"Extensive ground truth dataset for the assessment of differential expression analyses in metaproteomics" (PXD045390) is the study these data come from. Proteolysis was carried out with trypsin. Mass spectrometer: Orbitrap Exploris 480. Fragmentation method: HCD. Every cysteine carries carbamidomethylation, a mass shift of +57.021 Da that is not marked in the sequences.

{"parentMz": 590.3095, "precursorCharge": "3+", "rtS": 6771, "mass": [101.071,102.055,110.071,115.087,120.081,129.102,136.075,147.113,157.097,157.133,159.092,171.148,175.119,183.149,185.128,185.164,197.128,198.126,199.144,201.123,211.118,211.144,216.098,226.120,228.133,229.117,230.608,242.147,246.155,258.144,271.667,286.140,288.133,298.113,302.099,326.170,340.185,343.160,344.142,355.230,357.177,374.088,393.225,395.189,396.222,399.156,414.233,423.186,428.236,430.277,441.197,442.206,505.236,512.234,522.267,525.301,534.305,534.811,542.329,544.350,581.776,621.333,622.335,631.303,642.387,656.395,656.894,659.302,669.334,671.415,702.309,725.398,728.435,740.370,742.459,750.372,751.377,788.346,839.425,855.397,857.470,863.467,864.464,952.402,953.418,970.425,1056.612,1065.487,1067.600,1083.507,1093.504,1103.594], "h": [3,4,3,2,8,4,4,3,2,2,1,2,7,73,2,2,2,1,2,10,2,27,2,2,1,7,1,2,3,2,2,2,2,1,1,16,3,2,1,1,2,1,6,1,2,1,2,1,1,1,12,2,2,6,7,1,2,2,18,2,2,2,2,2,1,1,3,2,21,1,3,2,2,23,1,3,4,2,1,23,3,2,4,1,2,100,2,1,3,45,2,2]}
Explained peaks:
147.113 y1 +K
542.329 y5
271.667 y5(2+)
728.435 y7 +SV
857.470 y8 +E
1067.600 y10 +PL
534.305 y10(2+)
286.140 b3 +GDL
343.160 b4 +G
702.309 b7 +VEM
129.102 y1-18
525.301 y5-17
258.144 a3
101.071 imm(Q)
102.055 imm(E)
534.811 y10(2+) M+1
Putative peptide: GDLGVEMPLESVPGIQK
Conf.: highly likely
Modified residues: none | Calculated mass: 1767.9077 Da | Explained intensity: 10% | Bond coverage: 7 of 16 | Stretches of unproven order: G1-L3, V5-M7, P8-L9, S11-V12, P13-Q16